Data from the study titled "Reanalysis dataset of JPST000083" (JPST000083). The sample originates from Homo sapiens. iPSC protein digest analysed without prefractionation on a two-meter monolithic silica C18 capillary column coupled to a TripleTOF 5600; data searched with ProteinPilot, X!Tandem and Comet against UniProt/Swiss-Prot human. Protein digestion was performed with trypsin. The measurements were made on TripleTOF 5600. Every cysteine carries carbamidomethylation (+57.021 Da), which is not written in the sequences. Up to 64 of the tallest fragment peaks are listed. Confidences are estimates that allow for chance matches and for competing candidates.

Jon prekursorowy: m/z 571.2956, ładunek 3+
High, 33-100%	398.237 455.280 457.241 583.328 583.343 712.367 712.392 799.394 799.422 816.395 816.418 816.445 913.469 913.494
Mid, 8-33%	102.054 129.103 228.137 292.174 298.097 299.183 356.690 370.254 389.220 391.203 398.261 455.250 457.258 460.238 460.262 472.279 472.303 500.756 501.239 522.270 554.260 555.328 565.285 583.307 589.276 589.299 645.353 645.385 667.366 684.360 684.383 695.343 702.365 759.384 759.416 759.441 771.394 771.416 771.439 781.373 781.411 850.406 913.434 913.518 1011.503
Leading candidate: RAAVGQESPGGLEAGNAK
Probability: 0.99
Chemical formula: C70H118N24O26
Mass error: +0.0 ppm
Backbone bonds with an ion: 9 of 17
Precursor neutral mass: 1710.865 Da
Peak annotations:
- y4, 389.220
- y6, 589.299
- y7, 702.365
- y9, 816.418
- y10, 913.469
- y10 2+, 457.241
- y11 2+, 500.756
- y12 2+, 565.285
- b3, 299.183
- b5, 455.280
- b5 2+, 228.137
- b6, 583.328
- b6 2+, 292.174
- b7, 712.367
- b7 2+, 356.690
- b8, 799.394
- y1-H2O, 129.103
- y7-H2O, 684.360
- b7-NH3, 695.343
- b8-H2O 2+, 391.203
- a7, 684.383
- imm. E, 102.054